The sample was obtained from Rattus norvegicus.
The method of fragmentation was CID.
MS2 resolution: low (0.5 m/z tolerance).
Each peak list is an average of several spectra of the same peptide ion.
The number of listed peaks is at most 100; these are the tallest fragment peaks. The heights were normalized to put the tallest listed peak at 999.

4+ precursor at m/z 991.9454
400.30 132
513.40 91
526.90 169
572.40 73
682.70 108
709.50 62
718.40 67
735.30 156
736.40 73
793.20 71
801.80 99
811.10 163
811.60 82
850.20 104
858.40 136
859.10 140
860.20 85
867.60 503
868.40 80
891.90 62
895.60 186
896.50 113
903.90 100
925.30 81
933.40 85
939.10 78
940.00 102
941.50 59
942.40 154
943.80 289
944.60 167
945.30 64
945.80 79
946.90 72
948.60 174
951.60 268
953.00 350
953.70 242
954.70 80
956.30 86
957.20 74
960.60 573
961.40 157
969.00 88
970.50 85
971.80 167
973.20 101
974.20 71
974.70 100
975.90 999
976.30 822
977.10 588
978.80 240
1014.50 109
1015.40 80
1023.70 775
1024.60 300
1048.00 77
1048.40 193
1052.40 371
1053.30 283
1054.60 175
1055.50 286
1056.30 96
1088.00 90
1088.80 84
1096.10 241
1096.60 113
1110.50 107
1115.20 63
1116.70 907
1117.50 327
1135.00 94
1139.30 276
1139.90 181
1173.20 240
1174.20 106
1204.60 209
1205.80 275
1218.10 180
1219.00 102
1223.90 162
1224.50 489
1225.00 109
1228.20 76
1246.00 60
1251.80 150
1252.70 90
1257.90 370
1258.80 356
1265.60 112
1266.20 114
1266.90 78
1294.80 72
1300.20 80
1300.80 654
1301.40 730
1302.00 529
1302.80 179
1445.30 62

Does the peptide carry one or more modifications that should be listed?
Yes, record carbamidomethylation on C32.

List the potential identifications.
1. GHTGPSSNSDHGTEAGQIGEPGTATGEAGPSC[Carbamidomethyl]SSASDKLPR	0.99

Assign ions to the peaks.
513.40: y4
682.70: b14 2+ or y21 3+
718.40: b15 2+
811.10: b17 2+
867.60: b18 2+
951.60: b20-H2O 2+
960.60: y9 or b20 2+
1023.70: y21 2+
1088.00: b23 2+ or y22 2+
1116.70: y23 2+
1173.20: y24 2+
1228.20: y25-H2O 2+
1257.90: y39 3+
1265.60: y26 2+
1266.90: b27 2+
1301.40: y27 2+

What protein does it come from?
Protein phosphatase 1G (Ppm1g, F1LNI5), residues 210 to 250.

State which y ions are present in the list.
y4, y21, y23, y24, y26, y27 and y39.